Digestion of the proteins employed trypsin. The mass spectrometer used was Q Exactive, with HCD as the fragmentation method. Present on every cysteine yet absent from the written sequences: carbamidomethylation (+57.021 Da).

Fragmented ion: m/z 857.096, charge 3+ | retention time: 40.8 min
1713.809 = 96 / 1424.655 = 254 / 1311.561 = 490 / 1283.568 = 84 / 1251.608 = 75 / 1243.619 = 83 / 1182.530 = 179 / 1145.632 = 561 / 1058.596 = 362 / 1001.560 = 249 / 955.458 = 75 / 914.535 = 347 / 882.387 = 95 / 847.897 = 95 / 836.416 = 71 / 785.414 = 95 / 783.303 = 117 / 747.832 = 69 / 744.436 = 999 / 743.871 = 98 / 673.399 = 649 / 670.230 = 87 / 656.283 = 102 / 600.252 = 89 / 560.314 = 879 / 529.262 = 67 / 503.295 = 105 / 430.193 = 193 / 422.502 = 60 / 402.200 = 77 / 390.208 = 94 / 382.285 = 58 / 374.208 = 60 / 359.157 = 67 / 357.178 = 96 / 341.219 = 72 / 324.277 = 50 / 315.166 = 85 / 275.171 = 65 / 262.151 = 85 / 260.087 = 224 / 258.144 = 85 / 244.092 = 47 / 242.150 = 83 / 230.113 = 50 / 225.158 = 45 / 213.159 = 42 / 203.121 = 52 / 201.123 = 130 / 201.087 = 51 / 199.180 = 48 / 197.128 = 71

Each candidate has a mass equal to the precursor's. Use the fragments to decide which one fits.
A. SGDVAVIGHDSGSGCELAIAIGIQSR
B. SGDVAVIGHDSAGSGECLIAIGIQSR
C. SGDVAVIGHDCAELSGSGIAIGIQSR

Option: C; peptide: SGDVAVIGHDCAELSGSGIAIGIQSR.

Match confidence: confident
Assignments: 262.151 y2 | 390.208 y3 | 503.295 y4 | 560.314 y5 | 673.399 y6 | 744.436 y7 | 914.535 y9 | 1001.560 y10 | 1058.596 y11 | 1145.632 y12 | 260.087 b3 | 359.157 b4 | 430.193 b5 | 529.262 b6 | 836.416 b9 | 1182.530 b12 | 1311.561 b13 | 656.283 b13++ | 1424.655 b14 | 955.458 y19-H2O++ | 402.200 a5 | 1283.568 a13 | 201.087 internal AE | 201.123 internal LS | 213.159 internal VI | 242.150 internal IQ | 258.144 internal LSG | 315.166 internal GSGI | 341.219 internal AVIG